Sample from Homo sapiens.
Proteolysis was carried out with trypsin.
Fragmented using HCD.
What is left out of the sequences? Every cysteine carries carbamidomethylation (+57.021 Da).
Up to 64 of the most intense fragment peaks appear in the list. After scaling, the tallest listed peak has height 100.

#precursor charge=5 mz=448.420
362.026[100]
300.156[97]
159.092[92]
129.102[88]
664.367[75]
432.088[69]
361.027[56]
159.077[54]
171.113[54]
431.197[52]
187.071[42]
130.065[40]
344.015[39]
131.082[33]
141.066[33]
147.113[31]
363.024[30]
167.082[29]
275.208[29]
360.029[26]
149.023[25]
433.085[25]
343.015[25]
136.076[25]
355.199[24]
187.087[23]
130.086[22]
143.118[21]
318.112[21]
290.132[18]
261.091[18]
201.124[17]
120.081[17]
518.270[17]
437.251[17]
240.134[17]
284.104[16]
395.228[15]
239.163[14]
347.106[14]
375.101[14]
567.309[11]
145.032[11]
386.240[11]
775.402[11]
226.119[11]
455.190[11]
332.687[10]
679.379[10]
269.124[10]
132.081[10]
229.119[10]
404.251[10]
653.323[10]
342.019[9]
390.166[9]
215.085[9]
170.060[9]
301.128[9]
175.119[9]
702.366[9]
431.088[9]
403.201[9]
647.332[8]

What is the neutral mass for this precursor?
Taking the proton mass 1.00728 off the m/z and then multiplying by 5 gives 2237.064 Da.

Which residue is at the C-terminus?
K (lysine).

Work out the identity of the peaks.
{"147.113": "y1 +K", "275.208": "y2 +K", "404.251": "y3 +E", "567.309": "y4 +Y", "664.367": "y5 +P", "332.687": "y5++", "171.113": "b2 +LG", "300.156": "b3 +E", "431.197": "b4 +M", "129.102": "y1-H2O", "130.086": "y1-NH3", "386.240": "y3-H2O", "775.402": "y6-NH3", "143.118": "a2", "403.201": "a4", "318.112": "int. GEM", "390.166": "int. PYE", "136.076": "imm. Y", "159.092": "imm. W"}

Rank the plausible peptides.
  LGEMWNNTAADDKQPYEKK (prob. 90%)

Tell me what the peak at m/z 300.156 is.
Ion: b3. m/z: 300.156. Corresponds to the first 3 residues (LGE), charge 1+.

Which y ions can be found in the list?
y1, y2, y3, y4 and y5.

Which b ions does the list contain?
b2, b3 and b4.

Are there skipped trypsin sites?
The number of missed sites is 2: after K13 and K18.